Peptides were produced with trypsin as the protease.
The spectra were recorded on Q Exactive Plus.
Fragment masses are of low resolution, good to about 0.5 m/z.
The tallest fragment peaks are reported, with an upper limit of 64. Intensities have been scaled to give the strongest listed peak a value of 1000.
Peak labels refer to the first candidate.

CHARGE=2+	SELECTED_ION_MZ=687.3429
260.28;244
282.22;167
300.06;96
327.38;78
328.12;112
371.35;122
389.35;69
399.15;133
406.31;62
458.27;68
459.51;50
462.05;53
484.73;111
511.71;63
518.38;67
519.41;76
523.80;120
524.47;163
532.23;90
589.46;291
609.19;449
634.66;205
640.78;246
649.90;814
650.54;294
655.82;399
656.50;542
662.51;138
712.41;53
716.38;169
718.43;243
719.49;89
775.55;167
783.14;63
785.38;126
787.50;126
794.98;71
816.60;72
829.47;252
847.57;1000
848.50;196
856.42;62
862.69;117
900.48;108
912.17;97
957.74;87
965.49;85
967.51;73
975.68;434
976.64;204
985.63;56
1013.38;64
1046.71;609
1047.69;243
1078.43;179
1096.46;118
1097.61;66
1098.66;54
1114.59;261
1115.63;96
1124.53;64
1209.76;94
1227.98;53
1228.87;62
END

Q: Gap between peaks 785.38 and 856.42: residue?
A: The residue matching the gap of 71.04 is alanine (A), residue mass 71.04.

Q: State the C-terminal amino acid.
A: Lysine, K.

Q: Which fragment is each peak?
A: 260.28 is y2 | 371.35 is a4 or y3-H2O | 389.35 is y3 | 518.38 is y4 | 589.46 is y5 | 609.19 is y11++ | 656.50 is b6 | 718.43 is y6 | 719.49 is y6 13C | 785.38 is b7 | 847.57 is y7 | 848.50 is y7 13C | 856.42 is b8 | 967.51 is b9-H2O | 975.68 is y8 | 976.64 is y8 13C | 985.63 is b9 | 1046.71 is y9 | 1047.69 is y9 13C | 1114.59 is b10 | 1115.63 is b10 13C | 1209.76 is b11-H2O

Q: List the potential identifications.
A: (+27.99)-EGIAKEEAEELK (probable)

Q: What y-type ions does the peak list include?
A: y2, y3, y4, y5, y6, y7, y8, y9 and y11.

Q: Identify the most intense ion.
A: The peak at m/z 847.57 belongs to y7, i.e. the last 7 residues (EEAEELK), charge 1+.

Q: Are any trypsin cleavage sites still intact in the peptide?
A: The peptide has 1, after K5.